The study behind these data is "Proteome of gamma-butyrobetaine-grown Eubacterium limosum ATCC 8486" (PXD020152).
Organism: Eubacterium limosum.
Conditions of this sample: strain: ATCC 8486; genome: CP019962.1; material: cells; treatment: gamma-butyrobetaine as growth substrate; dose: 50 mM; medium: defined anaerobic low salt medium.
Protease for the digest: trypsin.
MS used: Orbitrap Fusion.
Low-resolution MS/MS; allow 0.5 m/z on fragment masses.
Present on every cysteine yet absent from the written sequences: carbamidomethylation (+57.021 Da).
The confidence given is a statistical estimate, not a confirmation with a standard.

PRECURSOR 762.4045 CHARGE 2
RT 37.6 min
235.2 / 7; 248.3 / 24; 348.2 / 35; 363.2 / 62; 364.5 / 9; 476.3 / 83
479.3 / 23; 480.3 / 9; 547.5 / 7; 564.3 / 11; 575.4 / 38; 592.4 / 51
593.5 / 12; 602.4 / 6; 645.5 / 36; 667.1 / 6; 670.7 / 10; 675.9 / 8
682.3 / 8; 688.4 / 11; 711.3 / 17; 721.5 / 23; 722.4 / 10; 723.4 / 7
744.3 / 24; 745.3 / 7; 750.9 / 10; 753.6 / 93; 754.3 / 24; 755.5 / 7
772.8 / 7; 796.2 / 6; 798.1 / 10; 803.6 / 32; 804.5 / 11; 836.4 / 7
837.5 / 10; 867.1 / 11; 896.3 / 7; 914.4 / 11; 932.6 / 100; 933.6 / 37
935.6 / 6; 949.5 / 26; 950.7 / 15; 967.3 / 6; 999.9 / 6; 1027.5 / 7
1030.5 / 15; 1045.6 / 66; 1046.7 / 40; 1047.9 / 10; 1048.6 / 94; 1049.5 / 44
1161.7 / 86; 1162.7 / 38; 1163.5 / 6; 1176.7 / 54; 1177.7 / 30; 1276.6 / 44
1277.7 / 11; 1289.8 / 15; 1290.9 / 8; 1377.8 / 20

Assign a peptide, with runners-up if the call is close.
AYLMIEDLVLDTK - confident, 99%

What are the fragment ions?
235.2: b(2)
248.3: y(2)
348.2: b(3)
363.2: y(3)
476.3: y(4)
479.3: b(4)
480.3: b(4) isotope
564.3: a(5)
575.4: y(5)
592.4: b(5)
593.5: b(5) isotope
645.5: y(11)^2+
688.4: y(6)
721.5: b(6)
722.4: b(6) isotope
753.6: precursor-18^2+
803.6: y(7)
804.5: y(7) isotope
836.4: b(7)
914.4: y(8)-18
932.6: y(8)
933.6: y(8) isotope
949.5: b(8)
950.7: b(8) isotope
1027.5: y(9)-18
1030.5: b(9)-18
1045.6: y(9)
1046.7: y(9) isotope
1048.6: b(9)
1049.5: b(9) isotope
1161.7: b(10)
1162.7: b(10) isotope
1176.7: y(10)
1177.7: y(10) isotope
1276.6: b(11)
1277.7: b(11) isotope
1289.8: y(11)
1290.9: y(11) isotope
1377.8: b(12)